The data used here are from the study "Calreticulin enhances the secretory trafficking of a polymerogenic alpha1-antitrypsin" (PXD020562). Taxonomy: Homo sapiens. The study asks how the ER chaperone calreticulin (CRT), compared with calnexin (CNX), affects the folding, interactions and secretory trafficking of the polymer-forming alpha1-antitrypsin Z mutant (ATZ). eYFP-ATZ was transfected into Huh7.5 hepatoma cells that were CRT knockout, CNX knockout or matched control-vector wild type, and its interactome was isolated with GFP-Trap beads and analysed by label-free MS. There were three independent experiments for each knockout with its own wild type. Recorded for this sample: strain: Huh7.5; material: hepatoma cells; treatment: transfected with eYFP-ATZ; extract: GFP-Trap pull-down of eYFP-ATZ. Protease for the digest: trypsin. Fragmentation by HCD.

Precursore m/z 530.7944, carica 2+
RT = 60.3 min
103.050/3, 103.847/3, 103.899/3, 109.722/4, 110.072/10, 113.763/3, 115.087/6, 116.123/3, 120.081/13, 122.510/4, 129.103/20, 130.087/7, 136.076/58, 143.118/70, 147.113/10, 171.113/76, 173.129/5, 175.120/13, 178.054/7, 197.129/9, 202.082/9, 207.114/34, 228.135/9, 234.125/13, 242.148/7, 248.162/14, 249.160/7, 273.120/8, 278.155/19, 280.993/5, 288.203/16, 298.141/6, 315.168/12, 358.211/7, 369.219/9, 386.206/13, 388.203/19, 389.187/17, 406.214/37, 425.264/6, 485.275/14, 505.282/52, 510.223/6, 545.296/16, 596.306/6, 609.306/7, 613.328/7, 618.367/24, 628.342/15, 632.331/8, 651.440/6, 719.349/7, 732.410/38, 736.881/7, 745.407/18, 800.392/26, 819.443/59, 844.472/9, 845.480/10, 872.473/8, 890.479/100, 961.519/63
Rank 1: VAASNIVQMK
Confidence: 99%
Molecular formula: C45H81N13O14S
Calculated mass: 1059.5747 Da
Intensity explained: 62%
Cleavages seen: 9 of 9
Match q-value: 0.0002
Measured neutral mass: 1059.574 Da
Fragment ions: y1 147.113; y2 278.155; y3 406.214; y4 505.282; y5 618.367; y6 732.410; y7 819.443; y8 890.479; y9 961.519; b2 171.113; b3 242.148; y1-H2O 129.103; y1-NH3 130.087; y3-H2O 388.203; y3-NH3 389.187; y8-H2O 872.473; a2 143.118; SN internal 202.082; NI internal 228.135; ASN internal 273.120; SNI internal 315.168; ASNI internal 386.206